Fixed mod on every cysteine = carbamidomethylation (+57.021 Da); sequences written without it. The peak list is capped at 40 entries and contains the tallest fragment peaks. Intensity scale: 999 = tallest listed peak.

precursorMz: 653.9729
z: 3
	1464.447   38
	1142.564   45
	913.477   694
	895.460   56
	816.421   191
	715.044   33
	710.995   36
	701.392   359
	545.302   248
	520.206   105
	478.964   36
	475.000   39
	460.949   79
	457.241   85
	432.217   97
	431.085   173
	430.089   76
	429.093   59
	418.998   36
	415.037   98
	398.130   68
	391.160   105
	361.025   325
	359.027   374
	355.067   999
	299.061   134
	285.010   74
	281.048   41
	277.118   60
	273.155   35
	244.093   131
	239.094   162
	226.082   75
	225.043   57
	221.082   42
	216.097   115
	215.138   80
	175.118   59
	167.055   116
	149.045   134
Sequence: NEFEIGENNPDGVLQER
Match probability: 99%
Formula: C82H126N24O32
Monoisotopic mass: 1958.8970 Da
Matched intensity: 42%
Bonds covered: 9 of 16
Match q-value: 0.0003
Order taken from the database: N1-E2, I5-N9, G12-V13, Q15-E16
Explained peaks: y1 175.118, a2 216.097, b2-H2O 226.082, b2 244.093, y4^2+ 273.155, internal-EF 277.118, b3 391.160, y3 432.217, y8^2+ 457.241, b4 520.206, y4 545.302, y6 701.392, y7 816.421, y8-H2O 895.460, y8 913.477

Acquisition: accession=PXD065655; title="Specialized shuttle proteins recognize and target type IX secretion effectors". Sample: Flavobacterium johnsoniae. Sample conditions: strain: CJ1827 (streptomycin-resistant derivative of ATCC 17061); material: cell lysate; medium: Casitone Yeast Extract (CYE); extract: anti-GFP co-immunoprecipitation after DSSO cross-linking. Protease: trypsin. The mass spectrometer used for acquisition was Q Exactive Plus. Charge deconvolution was applied to those fragments whose charge was readable.